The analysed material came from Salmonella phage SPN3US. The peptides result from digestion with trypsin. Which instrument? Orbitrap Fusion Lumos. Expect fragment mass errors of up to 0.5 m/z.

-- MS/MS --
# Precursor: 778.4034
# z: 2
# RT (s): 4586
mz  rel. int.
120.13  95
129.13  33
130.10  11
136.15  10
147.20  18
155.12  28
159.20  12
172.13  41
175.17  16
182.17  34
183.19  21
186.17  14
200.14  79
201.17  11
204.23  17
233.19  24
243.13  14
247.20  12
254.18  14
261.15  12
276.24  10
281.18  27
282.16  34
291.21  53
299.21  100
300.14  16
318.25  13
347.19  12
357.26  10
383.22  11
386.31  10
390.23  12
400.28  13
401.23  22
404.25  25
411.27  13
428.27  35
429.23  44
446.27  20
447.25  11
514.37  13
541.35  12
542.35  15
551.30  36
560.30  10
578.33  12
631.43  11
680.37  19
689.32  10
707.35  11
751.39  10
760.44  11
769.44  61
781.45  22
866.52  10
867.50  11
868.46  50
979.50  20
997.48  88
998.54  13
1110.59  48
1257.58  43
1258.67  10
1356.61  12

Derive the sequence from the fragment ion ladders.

For the precursor at m/z 778.4034 in charge state 2+, the neutral mass is 1554.792 Da.

Start at 19.018 (water plus a proton) and follow the y series from the C-terminus:
y1 147.20: +128.18 = K/Q
y2 204.23: +57.03 = G
y3 291.21: +86.98 = S
y4 404.25: +113.04 = L/I
y5 551.30: +147.05 = F
y6 680.37: +129.07 = E
y7 781.45: +101.08 = T
y8 868.46: +87.01 = S
y9 997.48: +129.02 = E
y10 1110.59: +113.11 = L/I
y11 1257.58: +146.99 = F
y12 1356.61: +99.03 = V
Spacing between the final y ion and MH+: 199.19 = maybe A + K/Q; order not shown

b ions read from the N-terminal end; the starting point is a proton (1.007):
b2 200.14: +199.13 = maybe A + K/Q; order not shown
b3 299.21: +99.07 = V
b4 446.27: +147.06 = F

Reading, N- to C-terminus: (199.13 Da)VFLESTEFLSG(K/Q) (unresolved stretches are given as masses). Read L as L or I.

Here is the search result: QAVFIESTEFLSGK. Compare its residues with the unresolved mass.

The gap of 199.13 is QA, calculated 199.096.
Peptide mass: 1554.793 Da (calculated).

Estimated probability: 0.99
Peaks accounted for: 120.13 is imm(F), 129.13 is y1-H2O, 147.20 is y1, 172.13 is a2, 182.17 is b2-H2O, 186.17 is y2-H2O, 200.14 is b2, 204.23 is y2, 281.18 is b3-H2O, 282.16 is b3-NH3, 291.21 is y3, 299.21 is b3, 386.31 is y4-H2O, 404.25 is y4, 428.27 is b4-H2O, 429.23 is b4-NH3, 446.27 is b4, 541.35 is b5-H2O, 542.35 is b5-NH3, 551.30 is y5, 680.37 is y6, 769.44 is parent-H2O++, 781.45 is y7, 868.46 is y8, 979.50 is y9-H2O, 997.48 is y9, 998.54 is y9 13C, 1110.59 is y10, 1257.58 is y11, 1258.67 is y11 13C, 1356.61 is y12